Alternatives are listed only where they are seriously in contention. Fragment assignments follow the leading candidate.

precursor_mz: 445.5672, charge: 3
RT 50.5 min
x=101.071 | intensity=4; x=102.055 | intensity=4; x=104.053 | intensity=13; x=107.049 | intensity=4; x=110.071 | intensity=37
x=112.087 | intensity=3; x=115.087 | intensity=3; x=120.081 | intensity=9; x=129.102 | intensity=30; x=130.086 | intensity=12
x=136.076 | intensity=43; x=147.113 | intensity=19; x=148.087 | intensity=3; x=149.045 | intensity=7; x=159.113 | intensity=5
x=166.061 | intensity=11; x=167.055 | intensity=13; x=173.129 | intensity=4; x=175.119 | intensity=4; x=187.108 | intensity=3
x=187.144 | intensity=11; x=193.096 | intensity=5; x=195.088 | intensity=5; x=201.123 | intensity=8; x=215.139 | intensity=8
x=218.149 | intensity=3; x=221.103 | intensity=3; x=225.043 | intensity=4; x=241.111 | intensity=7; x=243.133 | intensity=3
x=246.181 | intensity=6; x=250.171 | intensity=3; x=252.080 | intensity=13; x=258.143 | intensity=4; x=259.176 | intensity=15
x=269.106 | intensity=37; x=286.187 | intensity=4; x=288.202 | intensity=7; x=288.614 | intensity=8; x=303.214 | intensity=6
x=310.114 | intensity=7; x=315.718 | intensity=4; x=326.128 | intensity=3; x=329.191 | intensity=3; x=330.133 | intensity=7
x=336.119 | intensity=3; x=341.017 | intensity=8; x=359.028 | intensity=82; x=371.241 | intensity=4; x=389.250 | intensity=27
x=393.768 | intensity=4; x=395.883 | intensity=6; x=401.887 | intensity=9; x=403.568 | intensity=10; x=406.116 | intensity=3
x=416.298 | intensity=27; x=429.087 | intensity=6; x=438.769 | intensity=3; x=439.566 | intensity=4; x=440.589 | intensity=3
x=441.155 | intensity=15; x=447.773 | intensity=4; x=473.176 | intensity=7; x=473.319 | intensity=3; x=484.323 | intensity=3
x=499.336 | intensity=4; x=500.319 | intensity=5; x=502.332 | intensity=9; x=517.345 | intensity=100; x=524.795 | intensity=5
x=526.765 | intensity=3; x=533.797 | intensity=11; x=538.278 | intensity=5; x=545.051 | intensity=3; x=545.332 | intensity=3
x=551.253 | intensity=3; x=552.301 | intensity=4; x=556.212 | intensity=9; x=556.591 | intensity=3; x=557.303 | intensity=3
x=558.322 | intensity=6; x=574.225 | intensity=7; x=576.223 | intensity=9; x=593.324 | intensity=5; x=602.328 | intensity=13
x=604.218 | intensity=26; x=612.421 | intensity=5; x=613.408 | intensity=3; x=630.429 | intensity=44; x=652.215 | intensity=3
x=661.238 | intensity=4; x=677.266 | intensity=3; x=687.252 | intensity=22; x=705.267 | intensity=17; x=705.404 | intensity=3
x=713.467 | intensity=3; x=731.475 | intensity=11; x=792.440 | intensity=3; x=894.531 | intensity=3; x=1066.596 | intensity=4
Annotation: imm M at 104.053, imm H at 110.071, imm R-NH3 at 112.087, y1-H2O at 129.102, y1-NH3 at 130.086, imm Y at 136.076, y1 at 147.113, internal TL-CO at 187.144, internal HG at 195.088, internal TL at 215.139, a2 at 241.111, y4-H2O²⁺ at 250.171, y4²⁺ at 259.176, b2 at 269.106, y2-NH3 at 286.187, y2 at 303.214, internal HGD at 310.114, y5²⁺ at 315.718, b3 at 326.128, internal GDY at 336.119, internal TLR at 371.241, y10³⁺ at 401.887, y3 at 416.298, y7-H2O²⁺ at 438.769, precursor-H2O³⁺ at 439.566, b4 at 441.155, y7²⁺ at 447.773, internal HGDY at 473.176, internal LTLR at 484.323, y4-H2O at 499.336, y4-NH3 at 500.319, y4 at 517.345, y9-H2O²⁺ at 524.795, y9²⁺ at 533.797, a5 at 576.223, y10-H2O²⁺ at 593.324, y10²⁺ at 602.328, b5 at 604.218, y5-H2O at 612.421, y5-NH3 at 613.408, y5 at 630.429, a6 at 677.266, b6-H2O at 687.252, b6 at 705.267, y6-H2O at 713.467, y6 at 731.475, y9 at 1066.596
Assignment: MHGDYTLTLRK
P(correct): 99%
Alternatives: none found
Modified residues: none
Elemental formula: C58H95N17O17S
Precursor mass error: -1.1 ppm
Neutral mass: 1333.680 Da

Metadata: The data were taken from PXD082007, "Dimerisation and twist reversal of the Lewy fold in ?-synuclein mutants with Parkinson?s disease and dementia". Sample: Homo sapiens. Conditions of this sample: material: brain; extract: sarkosyl-insoluble fraction; clinical group: Parkinson's disease; method: label-free LC-MS/MS, Q Exactive Plus. Protease used: trypsin. Fragmentation mode: HCD.